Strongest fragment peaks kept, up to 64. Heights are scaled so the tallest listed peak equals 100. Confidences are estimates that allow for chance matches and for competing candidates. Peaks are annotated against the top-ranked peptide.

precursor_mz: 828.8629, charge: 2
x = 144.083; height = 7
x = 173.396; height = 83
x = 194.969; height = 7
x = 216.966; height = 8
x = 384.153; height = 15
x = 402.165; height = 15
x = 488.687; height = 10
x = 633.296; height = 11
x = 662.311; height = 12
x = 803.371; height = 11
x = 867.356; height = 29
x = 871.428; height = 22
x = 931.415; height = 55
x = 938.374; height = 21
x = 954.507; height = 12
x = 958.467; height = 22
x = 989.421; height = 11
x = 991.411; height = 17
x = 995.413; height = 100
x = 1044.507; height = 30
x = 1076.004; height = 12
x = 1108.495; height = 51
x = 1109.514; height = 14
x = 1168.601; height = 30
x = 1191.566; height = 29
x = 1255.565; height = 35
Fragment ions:
mz,ion
633.296,y5
867.356,y7
938.374,y8
995.413,y9
1108.495,y10
1255.565,y11
402.165,b5
662.311,b7
931.415,y9-CH4SO
1191.566,y11-CH4SO
384.153,b5-H2O
Proposed peptide: DSAGAFLGASM[Oxidation]DDIDR (90%)
Modifications: oxidation on M11; Molecular formula: C67H105N19O28S; Calculated mass: 1655.7097 Da; Share of listed intensity explained: 56%; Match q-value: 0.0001; Organism: Ferrimicrobium acidiphilum; Stretches of unproven order: D1-A5, S10-M11, D12-R16

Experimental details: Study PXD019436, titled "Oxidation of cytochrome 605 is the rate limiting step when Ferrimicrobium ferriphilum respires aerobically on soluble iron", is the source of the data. The sample comes from Ferrimicrobium acidiphilum DSM 19497. Experimental condition: run type: fraction series; strain: DSM 19497; material: cells; fraction: basic reverse phase fraction 06. Proteolysis: trypsin. Note that the data were acquired on Orbitrap Fusion with HCD fragmentation.